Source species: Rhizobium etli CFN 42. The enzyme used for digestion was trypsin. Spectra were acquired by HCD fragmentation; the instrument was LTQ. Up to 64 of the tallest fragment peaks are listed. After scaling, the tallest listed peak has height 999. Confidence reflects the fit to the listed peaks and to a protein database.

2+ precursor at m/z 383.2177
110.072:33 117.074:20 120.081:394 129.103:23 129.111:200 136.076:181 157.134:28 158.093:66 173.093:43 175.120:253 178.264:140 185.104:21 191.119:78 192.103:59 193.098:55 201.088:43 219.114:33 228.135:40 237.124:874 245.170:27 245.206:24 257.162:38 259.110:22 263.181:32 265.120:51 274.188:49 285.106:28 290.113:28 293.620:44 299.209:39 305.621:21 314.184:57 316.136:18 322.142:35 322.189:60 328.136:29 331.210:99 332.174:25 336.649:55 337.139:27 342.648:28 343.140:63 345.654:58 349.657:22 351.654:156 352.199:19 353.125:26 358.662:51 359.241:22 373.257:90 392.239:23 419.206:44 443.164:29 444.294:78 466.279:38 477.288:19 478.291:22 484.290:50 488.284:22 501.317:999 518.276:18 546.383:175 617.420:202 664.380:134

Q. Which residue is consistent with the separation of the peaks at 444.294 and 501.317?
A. Here the gap is 57.023, a match for glycine (G) with its residue mass of 57.021.

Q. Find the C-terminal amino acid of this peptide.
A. Residue: arginine (R).

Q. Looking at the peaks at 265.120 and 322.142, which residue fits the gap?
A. The two peaks differ by 57.022; this matches glycine (G), residue mass 57.021.

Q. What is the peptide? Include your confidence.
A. TYGLGVR
ID confidence: very strong, 99%

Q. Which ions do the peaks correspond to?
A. [(175.120, "y1"), (274.188, "y2"), (331.210, "y3"), (444.294, "y4"), (501.317, "y5"), (664.380, "y6"), (265.120, "b2"), (322.142, "b3"), (158.093, "y1-NH3"), (257.162, "y2-NH3"), (314.184, "y3-NH3"), (484.290, "y5-NH3"), (237.124, "a2"), (228.135, "int(GLG)"), (136.076, "imm(Y)")]

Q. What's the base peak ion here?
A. The signal at m/z 501.317 is annotated y5: the last 5 residues (GLGVR), charge 1+.

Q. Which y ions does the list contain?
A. y1, y2, y3, y4, y5 and y6.